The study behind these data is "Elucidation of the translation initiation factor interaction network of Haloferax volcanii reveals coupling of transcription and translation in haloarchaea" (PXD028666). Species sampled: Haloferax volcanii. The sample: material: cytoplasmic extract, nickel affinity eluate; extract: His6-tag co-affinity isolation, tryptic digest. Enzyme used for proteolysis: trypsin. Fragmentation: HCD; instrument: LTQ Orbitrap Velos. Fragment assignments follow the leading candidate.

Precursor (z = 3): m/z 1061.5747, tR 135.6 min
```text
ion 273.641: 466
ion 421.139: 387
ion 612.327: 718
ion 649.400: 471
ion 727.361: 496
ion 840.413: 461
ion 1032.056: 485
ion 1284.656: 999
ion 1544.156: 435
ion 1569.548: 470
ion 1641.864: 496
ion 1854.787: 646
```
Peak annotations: 612.327 (y6); 727.361 (y7 +D); 1284.656 (y12)
Ranking:
1. LLAEGIDGAAPLPPLILDEPTVFLDGGHVSR (60%)
2. none of these (40%)
Neutral mass: 3181.702 Da